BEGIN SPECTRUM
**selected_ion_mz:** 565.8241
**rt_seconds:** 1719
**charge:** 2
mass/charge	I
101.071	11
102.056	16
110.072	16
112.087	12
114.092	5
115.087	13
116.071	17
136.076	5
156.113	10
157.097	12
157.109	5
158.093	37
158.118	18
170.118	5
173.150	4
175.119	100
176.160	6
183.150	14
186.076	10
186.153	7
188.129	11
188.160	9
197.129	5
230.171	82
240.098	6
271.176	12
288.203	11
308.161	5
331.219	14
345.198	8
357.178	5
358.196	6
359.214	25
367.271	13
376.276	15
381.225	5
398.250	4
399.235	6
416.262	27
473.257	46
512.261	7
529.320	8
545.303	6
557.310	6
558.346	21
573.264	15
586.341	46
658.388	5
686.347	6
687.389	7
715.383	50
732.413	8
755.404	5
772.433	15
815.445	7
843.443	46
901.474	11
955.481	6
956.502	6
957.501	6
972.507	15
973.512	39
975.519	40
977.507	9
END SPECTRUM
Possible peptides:
1. [TMT6plex]-ENLEQLR (good)
2. [TMT6plex]-ENIEQLR (speculative)
I/L variants: identical fragment masses.
PTMs: a TMT 6/10/11-plex tag on the N-terminus; Formula: C45[13C]4H84N13[15N]O16; Theoretical neutral mass: 1129.6294 Da; Error: +3.7 ppm; Matched intensity: 61%; Backbone bonds with an ion: 6 of 6; Neutral mass: 1129.634 Da
Fragment assignments for the leading candidate: 175.119 is y1, 288.203 is y2, 416.262 is y3, 545.303 is y4, 658.388 is y5, 772.433 is y6, 359.214 is b1, 473.257 is b2, 586.341 is b3, 715.383 is b4, 843.443 is b5, 157.109 is y1-H2O, 158.093 is y1-NH3, 271.176 is y2-NH3, 398.250 is y3-H2O, 399.235 is y3-NH3, 755.404 is y6-NH3, 331.219 is a1, 558.346 is a3, 687.389 is a4, 815.445 is a5, 557.310 is precursor-NH3^2, 357.178 is internal NLE, 101.071 is imm. Q, 102.056 is imm. E, 112.087 is imm. R-NH3, 230.171 is intact tag

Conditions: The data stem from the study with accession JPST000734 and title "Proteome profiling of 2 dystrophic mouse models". This sample is of Mus musculus origin. Conditions of this sample: strain: C57BL/6 background; material: tibialis anterior muscle; health: mixed: healthy and Duchenne muscular dystrophy models; time: 80 weeks of age; multiplexed genotypes: wild type, mdx, mdx52 (3 mice each); fraction: IEF fraction 44. Enzyme used for proteolysis: trypsin. Note that the data were acquired on Q Exactive with HCD fragmentation.